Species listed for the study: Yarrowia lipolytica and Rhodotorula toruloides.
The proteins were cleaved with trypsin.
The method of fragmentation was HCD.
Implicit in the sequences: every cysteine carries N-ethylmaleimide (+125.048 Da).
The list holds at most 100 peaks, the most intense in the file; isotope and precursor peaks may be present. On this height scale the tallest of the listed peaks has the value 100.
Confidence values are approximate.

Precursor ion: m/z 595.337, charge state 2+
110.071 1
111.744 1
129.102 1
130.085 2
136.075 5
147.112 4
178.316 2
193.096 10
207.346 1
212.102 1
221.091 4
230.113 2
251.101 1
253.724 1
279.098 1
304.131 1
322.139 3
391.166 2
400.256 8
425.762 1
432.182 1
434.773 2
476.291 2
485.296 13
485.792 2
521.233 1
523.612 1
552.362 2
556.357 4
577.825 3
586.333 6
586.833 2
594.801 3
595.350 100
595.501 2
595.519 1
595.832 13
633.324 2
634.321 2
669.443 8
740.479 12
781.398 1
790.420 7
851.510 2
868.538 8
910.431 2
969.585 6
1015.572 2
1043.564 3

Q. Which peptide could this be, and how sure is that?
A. GYTQALRPGVK 0.99

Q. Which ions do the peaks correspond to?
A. 129.102 [y1-H2O], 130.085 [y1-NH3], 136.075 [Y immonium], 147.112 [y1], 193.096 [a2], 212.102 [internal TQ-H2O], 221.091 [b2], 230.113 [internal TQ], 304.131 [b3-H2O], 322.139 [b3], 400.256 [y4], 434.773 [y8^2], 476.291 [y9-H2O^2], 485.296 [y9^2], 485.792 [y9^2 iso1], 521.233 [b5], 556.357 [y5], 586.333 [p-H2O^2], 586.833 [p-H2O^2 iso1], 669.443 [y6], 740.479 [y7], 790.420 [b7], 851.510 [y8-NH3], 868.538 [y8], 969.585 [y9], 1015.572 [a10], 1043.564 [b10]

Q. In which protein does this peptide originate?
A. Voltage-dependent ion-selective channel (Rt10032_c13g4990, A0A511KKS7, Rhodotorula toruloides), residues 263 to 273 (not unique: other genes encoding it, 2).